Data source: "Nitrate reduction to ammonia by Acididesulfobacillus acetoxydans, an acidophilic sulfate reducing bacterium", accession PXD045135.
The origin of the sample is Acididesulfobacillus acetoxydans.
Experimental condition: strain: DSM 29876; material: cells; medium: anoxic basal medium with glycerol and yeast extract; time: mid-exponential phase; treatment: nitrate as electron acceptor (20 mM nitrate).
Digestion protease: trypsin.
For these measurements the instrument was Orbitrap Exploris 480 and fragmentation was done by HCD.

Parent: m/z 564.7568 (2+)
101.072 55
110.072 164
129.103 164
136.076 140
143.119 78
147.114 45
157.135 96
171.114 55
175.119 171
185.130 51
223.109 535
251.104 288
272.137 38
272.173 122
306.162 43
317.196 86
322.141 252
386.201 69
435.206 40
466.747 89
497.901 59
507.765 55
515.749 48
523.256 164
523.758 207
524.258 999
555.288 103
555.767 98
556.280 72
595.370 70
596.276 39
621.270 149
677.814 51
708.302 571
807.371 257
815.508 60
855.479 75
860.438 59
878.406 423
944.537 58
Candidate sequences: {"SYAVSGEEMR": "99%"}
Modified residues: none
Calculated mass: 1127.4917 Da
From protein: 4Fe-4S binding domain protein (DEACI_1495, A0A8S0VX41)
Residues: 78-87
Order not shown by the fragments: S1-Y2, G6-E7
Peaks accounted for:
101.072 55 n/a
110.072 164 n/a
129.103 164 n/a
136.076 140 imm(Y)
143.119 78 internal AV-CO
147.114 45 n/a
157.135 96 n/a
171.114 55 internal AV
175.119 171 y1
185.130 51 n/a
223.109 535 a2
251.104 288 b2
272.137 38 n/a
272.173 122 n/a
306.162 43 y2
317.196 86 n/a
322.141 252 b3
386.201 69 n/a
435.206 40 y3
466.747 89 n/a
497.901 59 n/a
507.765 55 n/a
515.749 48 n/a
523.256 164 n/a
523.758 207 n/a
524.258 999 n/a
555.288 103 n/a
555.767 98 n/a
556.280 72 n/a
595.370 70 n/a
596.276 39 n/a
621.270 149 y5
677.814 51 n/a
708.302 571 y6
807.371 257 y7
815.508 60 n/a
855.479 75 n/a
860.438 59 n/a
878.406 423 y8
944.537 58 n/a